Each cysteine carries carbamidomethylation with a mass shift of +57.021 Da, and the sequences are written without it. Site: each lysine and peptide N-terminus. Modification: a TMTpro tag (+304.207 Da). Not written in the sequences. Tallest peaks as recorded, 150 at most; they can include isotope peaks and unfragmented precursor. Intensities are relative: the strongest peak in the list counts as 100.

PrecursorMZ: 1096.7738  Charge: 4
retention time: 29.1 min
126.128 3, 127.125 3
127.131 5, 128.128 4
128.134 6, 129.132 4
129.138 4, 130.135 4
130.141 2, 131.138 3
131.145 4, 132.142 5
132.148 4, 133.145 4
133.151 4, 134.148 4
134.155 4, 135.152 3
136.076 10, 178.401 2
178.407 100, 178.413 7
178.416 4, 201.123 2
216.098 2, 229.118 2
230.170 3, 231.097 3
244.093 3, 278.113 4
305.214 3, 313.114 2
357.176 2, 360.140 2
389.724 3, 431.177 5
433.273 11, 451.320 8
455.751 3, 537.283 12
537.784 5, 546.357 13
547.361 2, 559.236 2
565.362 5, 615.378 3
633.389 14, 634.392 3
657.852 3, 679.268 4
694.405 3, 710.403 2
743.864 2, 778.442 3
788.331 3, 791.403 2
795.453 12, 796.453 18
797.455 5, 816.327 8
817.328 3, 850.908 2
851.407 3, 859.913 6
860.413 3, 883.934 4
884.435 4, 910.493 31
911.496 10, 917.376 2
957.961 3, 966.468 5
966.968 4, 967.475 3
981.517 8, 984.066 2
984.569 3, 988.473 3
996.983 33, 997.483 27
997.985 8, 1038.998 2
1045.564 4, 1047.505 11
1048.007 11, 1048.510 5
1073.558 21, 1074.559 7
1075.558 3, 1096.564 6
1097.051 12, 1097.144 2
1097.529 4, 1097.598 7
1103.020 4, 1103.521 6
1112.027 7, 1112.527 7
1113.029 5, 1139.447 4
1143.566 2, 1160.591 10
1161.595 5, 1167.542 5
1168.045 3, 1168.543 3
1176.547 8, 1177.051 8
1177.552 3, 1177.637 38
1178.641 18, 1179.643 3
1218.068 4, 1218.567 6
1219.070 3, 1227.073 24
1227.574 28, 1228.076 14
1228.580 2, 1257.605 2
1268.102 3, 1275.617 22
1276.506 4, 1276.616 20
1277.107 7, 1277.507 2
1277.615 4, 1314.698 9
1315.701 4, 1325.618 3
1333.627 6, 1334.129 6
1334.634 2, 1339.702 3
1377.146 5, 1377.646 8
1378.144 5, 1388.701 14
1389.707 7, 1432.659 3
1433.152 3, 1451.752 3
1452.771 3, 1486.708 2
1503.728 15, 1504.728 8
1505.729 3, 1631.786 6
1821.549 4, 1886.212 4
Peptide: QISYNYSDLDQSNVTEETPEGEEHHPVADTENK (confidence 0.99)
Mods: only the fixed ones; Formula: C174[13C]14H285N45[15N]4O71; Monoisotopic mass: 4383.0548 Da; Protein: SERPINE1 mRNA-binding protein 1 (SERBP1, Q8NC51); Location: 241-273; Organism: Homo sapiens; Observed mass: 4383.066 Da
Ion assignments: 126.128 tag reporter, 127.125 tag reporter, 127.131 tag reporter, 128.128 tag reporter, 128.134 tag reporter, 129.132 tag reporter, 129.138 tag reporter, 130.135 tag reporter, 130.141 tag reporter, 131.138 tag reporter, 131.145 tag reporter, 132.142 tag reporter, 132.148 tag reporter, 133.145 tag reporter, 133.151 tag reporter, 134.148 tag reporter, 134.155 tag reporter, 135.152 tag reporter, 136.076 imm. Y, 201.123 internal-IS, 216.098 internal-QS, 229.118 internal-DL, 231.097 internal-TE, 244.093 internal-DQ, 278.113 internal-YN, 305.214 intact tag, 357.176 internal-LDQ, 360.140 internal-TEE, 431.177 internal-SDLD, 433.273 b(1), 451.320 y(1), 546.357 b(2), 547.361 b(2)+i, 565.362 y(2), 615.378 b(3)-H2O, 633.389 b(3), 634.392 b(3)+i, 657.852 y(9)²⁺, 679.268 internal-PEGEEH, 694.405 y(3), 778.442 b(4)-H2O, 795.453 y(4), 796.453 b(4), 797.455 b(4)+i, 851.407 y(20)³⁺, 883.934 y(13)²⁺, 884.435 y(13)²⁺+i, 910.493 b(5), 911.496 b(5)+i, 981.517 y(6), 988.473 y(15)-NH3²⁺, 996.983 y(15)²⁺, 997.483 y(15)²⁺+i, 997.985 y(15)²⁺+2i, 1038.998 y(16)-NH3²⁺, 1045.564 a(6), 1047.505 y(16)²⁺, 1048.007 y(16)²⁺+i, 1048.510 y(16)²⁺+2i, 1073.558 b(6), 1074.559 b(6)+i, 1075.558 b(6)+2i, 1103.020 y(17)-H2O²⁺, 1103.521 y(17)-H2O²⁺+i, 1112.027 y(17)²⁺, 1112.527 y(17)²⁺+i, 1113.029 y(17)²⁺+2i, 1143.566 b(7)-NH3, 1160.591 b(7), 1161.595 b(7)+i, 1167.542 y(18)-H2O²⁺, 1168.045 y(18)-H2O²⁺+i, 1168.543 y(18)-H2O²⁺+2i, 1176.547 y(18)²⁺, 1177.051 y(18)²⁺+i, 1177.552 y(18)²⁺+2i, 1177.637 y(8), 1178.641 y(8)+i, 1179.643 y(8)+2i, 1218.068 y(19)-H2O²⁺, 1218.567 y(19)-H2O²⁺+i, 1219.070 y(19)-H2O²⁺+2i, 1227.073 y(19)²⁺, 1227.574 y(19)²⁺+i, 1228.076 y(19)²⁺+2i, 1228.580 y(19)²⁺+3i, 1257.605 b(8)-H2O, 1268.102 y(20)-NH3²⁺, 1275.617 b(8), 1276.616 b(8)+i, 1277.615 b(8)+2i, 1314.698 y(9), 1315.701 y(9)+i, 1333.627 y(21)²⁺, 1334.129 y(21)²⁺+i, 1334.634 y(21)²⁺+2i, 1377.146 y(22)²⁺, 1377.646 y(22)²⁺+i, 1378.144 y(22)²⁺+2i, 1388.701 b(9), 1389.707 b(9)+i, 1432.659 y(23)-NH3²⁺, 1433.152 y(23)-NH3²⁺+i, 1451.752 y(10), 1486.708 b(10)-NH3, 1503.728 b(10), 1504.728 b(10)+i, 1505.729 b(10)+2i, 1631.786 b(11)

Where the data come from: The analysed material came from Homo sapiens. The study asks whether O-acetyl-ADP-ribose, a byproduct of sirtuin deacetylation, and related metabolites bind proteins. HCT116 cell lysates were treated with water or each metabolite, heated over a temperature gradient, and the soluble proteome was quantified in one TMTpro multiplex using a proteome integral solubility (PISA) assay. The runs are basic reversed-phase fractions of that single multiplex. The sample: strain: HCT116; material: cell lysate; extract: soluble fraction after 48-58 °C heat gradient; multiplexed treatments: water control, O-acetyl-ADP-ribose, ADP-ribose, nicotinamide, NAD, AMP (1 mM each). Digestion was done with trypsin. Setup: Orbitrap Fusion Lumos, HCD.